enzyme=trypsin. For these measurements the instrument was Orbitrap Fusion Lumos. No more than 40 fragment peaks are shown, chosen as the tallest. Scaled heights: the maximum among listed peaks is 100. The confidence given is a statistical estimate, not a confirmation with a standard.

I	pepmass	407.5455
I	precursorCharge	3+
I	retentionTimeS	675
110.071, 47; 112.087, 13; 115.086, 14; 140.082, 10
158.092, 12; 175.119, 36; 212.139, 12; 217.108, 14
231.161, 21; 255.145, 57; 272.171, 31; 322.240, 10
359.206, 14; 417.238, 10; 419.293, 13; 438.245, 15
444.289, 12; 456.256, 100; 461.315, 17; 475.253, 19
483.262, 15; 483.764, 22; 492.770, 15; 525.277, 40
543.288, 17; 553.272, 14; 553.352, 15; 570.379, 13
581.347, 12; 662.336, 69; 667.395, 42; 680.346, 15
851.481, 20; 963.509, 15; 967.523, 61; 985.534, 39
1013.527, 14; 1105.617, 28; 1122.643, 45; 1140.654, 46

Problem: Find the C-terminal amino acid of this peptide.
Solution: Arginine, symbol R.

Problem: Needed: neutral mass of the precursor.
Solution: Evaluating 3 × (m/z − 1.00728) gives 1219.615 Da.

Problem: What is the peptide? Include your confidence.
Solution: (tmtpro)-RHS(ph)PSPR
Estimated confidence: near certain
Not ruled out: -

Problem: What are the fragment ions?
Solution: 110.07 immonium H; 112.09 immonium R-NH3; 158.09 y1-NH3; 175.12 y1; 231.16 b1++; 255.15 y2-NH3; 272.17 y2; 359.21 y3; 438.25 y4-H2O; 456.26 y4; 461.32 b1; 525.28 y5-H3PO4; 570.38 a2; 581.35 b2-NH3; 662.34 y6-H3PO4; 667.40 b3-H3PO4; 851.48 b5-H3PO4

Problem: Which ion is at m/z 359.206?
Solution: The peak at m/z 359.206 belongs to y3, i.e. the last 3 residues (SPR), charge 1+.

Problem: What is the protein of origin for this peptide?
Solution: Serine/arginine repetitive matrix protein 1 (Srrm1, Q52KI8), residues 700 to 706; it is shared, with other genes numbering 1.